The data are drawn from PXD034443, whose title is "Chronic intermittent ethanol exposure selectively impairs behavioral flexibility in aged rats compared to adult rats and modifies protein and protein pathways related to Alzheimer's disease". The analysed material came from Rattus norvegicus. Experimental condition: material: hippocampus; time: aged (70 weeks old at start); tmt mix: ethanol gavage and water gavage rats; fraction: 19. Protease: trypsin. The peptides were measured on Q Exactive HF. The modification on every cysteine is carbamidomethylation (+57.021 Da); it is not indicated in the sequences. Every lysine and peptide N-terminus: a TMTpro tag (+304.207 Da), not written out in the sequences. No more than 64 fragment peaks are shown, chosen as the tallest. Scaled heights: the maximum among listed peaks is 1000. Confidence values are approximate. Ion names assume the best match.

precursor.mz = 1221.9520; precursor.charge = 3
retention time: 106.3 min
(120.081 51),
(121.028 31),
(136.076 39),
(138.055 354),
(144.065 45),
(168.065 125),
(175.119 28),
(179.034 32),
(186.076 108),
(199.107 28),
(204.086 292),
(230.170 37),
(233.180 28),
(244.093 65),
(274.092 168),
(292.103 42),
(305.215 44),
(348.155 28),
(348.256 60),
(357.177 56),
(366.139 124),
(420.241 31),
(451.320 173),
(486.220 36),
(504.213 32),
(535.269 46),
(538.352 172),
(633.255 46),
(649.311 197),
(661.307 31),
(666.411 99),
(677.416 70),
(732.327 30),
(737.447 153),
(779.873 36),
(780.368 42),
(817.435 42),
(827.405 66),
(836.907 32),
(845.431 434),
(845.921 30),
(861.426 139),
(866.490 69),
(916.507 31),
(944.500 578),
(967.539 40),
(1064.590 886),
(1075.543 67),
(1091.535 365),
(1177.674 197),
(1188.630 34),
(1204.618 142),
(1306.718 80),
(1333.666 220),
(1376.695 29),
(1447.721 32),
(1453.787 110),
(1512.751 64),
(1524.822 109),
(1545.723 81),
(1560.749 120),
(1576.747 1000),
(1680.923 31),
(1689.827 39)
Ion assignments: 451.32 [y1 +K]; 538.35 [y2 +S]; 666.41 [y3 +Q]; 737.45 [y4 +A]; 866.49 [y5 +E]; 967.54 [y6 +T]; 1064.59 [y7 +P]; 1177.67 [y8 +L]; 1306.72 [y9 +E]; 1453.79 [y10 +F]; 1524.82 [y11 +A]; 1680.92 [y13 +GV]; 420.24 [b1 +D]; 535.27 [b2 +D]; 649.31 [b3 +N]; 845.43 [b5 +PV]; 944.50 [b6 +V]; 1091.54 [b7 +M[+15.9949]]; 1204.62 [b8 +L]; 1333.67 [b9 +E]; 1576.75 [b11 +NE]; 1689.83 [b12 +L]; 1512.75 [b11-CH4SO]; 817.44 [a5]; 916.51 [a6]; 199.11 [int. PT]; 244.09 [int. EN]; 348.16 [int. AFE]; 357.18 [int. LEN]; 486.22 [int. LENE]; 504.21 [int. M[+15.9949]LEN]; 120.08 [F immonium]; 136.08 [Y immonium]; 305.22 [cleaved tag]
Candidate: DDNPVVM[+15.9949]LENELMYGVAFELPTEAQSK
Chance of being right: 0.99
Modifications: oxidation on M7
Calculated mass: 3662.8345 Da
Precursor error: -0.1 ppm
Explained intensity: 71%
Taxon: Rattus norvegicus
Order not shown by the fragments: P4-V5, N10-E11, M13-Y14, G15-V16